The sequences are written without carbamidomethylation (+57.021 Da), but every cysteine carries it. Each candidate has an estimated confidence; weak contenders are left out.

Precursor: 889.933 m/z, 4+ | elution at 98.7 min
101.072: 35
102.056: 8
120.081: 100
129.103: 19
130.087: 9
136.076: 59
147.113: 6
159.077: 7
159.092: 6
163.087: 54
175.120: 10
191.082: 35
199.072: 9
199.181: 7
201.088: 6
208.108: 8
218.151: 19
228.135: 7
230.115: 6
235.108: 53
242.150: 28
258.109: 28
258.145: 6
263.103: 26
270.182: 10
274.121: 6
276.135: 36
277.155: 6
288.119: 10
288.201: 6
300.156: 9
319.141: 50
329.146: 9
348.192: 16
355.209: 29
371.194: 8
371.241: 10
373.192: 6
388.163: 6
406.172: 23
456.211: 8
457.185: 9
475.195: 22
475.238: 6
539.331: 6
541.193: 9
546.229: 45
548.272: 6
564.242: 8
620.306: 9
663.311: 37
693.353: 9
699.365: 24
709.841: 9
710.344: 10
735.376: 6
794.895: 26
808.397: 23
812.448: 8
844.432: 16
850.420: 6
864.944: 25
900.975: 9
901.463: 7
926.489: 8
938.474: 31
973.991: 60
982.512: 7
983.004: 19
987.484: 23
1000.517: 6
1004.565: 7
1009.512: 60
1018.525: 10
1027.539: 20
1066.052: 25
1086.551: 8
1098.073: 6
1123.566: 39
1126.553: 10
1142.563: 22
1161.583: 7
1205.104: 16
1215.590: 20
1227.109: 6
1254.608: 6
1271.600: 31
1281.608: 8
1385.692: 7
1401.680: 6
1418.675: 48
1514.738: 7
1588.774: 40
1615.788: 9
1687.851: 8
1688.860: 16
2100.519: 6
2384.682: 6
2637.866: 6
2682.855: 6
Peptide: (carb)-FQSSAVMALQEASEAYLVGLFEDTNLCAIHAK
Confidence in the match: secure, 99%
Molecular formula: C156H242N40O51S2; Share of listed intensity explained: 67%; Protein match: Histone H3.2 (H3C15, Q71DI3); Observed mass: 3555.703 Da
Assignments: y1 147.113, y2 218.151, y3 355.209, y5 539.331, y6 699.365, y7 812.448, y8 926.489, y9 1027.539, y10 1142.563, y11 1271.600, y12 1418.675, y12(2+) 709.841, y14 1588.774, y14(2+) 794.895, y15 1687.851, y15(2+) 844.432, y16(2+) 900.975, y17(2+) 982.512, y21(2+) 1161.583, b1 191.082, b2 319.141, b3 406.172, b5 564.242, b6 663.311, y1-H2O 129.103, y1-NH3 130.087, y13-NH3 1514.738, y17-NH3(2+) 973.991, y23-NH3(2+) 1281.608, b3-H2O 388.163, b4-H2O 475.195, b5-H2O 546.229, a1 163.087, int SA 159.077, int EA 201.088, int NL 228.135, int QE-CO 230.115, int AY 235.108, int LQ 242.150, int QE 258.109, int SAV 258.145, int LVG 270.182, int LC 274.121, int YL 277.155, int EAS 288.119, int QEA 329.146, int AYL 348.192, int LQE 371.194, int AVMA 373.192, imm(Q) 101.072, imm(E) 102.056, imm(F) 120.081, imm(Y) 136.076, y12(2+) M+1 710.344, y15 M+1 1688.860

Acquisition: Organism of origin: Homo sapiens. Experimental condition: material: saliva; clinical group: healthy; fraction: 1. The digestion used trypsin. Peptide fragmentation: HCD.